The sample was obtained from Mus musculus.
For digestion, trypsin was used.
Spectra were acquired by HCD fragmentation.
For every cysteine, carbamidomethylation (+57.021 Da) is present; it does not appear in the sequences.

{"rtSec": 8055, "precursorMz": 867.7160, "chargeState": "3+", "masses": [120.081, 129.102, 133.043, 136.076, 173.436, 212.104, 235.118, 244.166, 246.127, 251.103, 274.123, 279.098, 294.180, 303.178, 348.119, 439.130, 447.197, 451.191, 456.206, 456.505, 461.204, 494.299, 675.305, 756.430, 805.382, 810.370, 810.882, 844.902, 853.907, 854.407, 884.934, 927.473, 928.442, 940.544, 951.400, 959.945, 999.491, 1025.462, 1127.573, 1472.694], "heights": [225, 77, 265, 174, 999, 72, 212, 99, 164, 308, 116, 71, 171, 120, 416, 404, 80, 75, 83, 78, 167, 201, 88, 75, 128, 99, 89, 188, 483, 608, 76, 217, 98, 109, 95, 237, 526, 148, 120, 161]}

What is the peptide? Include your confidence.
1. DYCLMPDPHSEEGAQDYVSLFK (prob. 0.99)

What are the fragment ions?
120.081 is Imm-F; 129.102 is y1-H2O; 133.043 is Imm-C(cam); 136.076 is Imm-Y; 251.103 is a2; 279.098 is b2; 294.180 is y2; 439.130 is b3; 447.197 is internal-PDPH; 451.191 is internal-PHSE; 494.299 is y4; 756.430 is y6; 805.382 is y14++; 844.902 is y15-H2O++; 853.907 is y15++; 854.407 is y15++ 13C; 959.945 is y17++; 1025.462 is y18++; 1127.573 is y10; 1472.694 is y13

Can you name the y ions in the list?
y2, y4, y6, y10, y13, y14, y15, y17 and y18.

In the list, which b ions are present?
b2 and b3.